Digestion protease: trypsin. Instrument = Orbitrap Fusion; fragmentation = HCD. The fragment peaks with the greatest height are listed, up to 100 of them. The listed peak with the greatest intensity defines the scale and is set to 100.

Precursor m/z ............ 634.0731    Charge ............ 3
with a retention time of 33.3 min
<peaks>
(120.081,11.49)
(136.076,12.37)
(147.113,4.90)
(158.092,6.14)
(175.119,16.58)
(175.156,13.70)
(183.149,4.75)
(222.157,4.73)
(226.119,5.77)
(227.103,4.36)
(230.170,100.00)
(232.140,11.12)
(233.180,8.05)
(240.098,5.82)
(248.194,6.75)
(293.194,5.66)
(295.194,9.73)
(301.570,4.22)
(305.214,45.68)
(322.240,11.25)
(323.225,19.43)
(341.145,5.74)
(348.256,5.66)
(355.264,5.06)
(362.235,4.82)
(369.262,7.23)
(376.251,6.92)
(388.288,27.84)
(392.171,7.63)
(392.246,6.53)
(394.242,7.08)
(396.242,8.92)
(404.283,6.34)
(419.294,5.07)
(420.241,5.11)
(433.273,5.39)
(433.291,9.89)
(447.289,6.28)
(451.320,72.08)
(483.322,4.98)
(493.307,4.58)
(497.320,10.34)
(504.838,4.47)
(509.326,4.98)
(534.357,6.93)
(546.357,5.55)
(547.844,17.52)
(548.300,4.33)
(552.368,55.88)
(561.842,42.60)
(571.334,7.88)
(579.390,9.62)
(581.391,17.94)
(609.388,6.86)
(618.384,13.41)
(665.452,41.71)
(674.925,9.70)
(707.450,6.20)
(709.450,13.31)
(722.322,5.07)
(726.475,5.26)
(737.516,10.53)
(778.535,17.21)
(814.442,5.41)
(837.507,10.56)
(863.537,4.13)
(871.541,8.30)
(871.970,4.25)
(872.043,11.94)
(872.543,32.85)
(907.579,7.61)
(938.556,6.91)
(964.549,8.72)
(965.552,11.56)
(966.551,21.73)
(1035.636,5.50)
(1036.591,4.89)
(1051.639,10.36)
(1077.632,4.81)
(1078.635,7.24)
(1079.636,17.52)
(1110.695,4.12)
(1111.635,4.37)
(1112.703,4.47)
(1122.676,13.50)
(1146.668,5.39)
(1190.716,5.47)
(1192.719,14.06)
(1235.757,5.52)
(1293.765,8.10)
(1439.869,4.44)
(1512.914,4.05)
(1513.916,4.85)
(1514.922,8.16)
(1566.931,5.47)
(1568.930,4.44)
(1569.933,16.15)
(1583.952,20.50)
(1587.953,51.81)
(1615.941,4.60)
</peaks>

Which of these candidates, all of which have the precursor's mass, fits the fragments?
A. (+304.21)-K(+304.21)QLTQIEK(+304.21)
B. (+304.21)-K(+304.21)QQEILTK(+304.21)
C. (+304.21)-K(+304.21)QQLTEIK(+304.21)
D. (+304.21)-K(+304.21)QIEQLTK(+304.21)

B
b and y ion matches: 5 for A, 15 for B, 7 for C and 10 for D.

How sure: confident, 99%
Peak identities:
451.320 → y1
552.368 → y2
305.214 → intact tag
561.842 → b4(2+)
665.452 → y3
778.535 → y4
1122.676 → b4
618.384 → b5(2+)
737.516 → b1
497.320 → b3(2+)
433.291 → b2(2+)
674.925 → b6(2+)
907.579 → y5
369.262 → b1(2+)
534.357 → y2-H2O
1235.757 → b5
1035.636 → y6
1146.668 → y7-NH3